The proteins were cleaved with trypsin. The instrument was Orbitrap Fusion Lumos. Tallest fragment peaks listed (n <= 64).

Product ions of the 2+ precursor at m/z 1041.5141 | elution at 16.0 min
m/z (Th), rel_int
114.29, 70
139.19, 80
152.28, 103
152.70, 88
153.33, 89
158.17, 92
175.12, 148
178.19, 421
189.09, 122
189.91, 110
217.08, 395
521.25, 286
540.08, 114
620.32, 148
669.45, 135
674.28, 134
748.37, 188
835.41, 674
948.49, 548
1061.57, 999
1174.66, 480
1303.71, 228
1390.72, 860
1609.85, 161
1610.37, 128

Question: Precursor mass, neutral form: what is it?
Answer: That works out to 2081.014 Da: (m/z − 1.00728) × 2.

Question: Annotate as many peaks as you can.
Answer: y9 1061.57, y12 1390.72, y7 835.41, y8 948.49, y10 1174.66, b2 217.08, y4 521.25, y11 1303.71, y6 748.37, y1 175.12, y5 620.32, b7-18 674.28, a2 189.09

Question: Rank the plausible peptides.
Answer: SEIGSSMSEILLSQVTNMR
Assignment confidence: very high
Next best: none found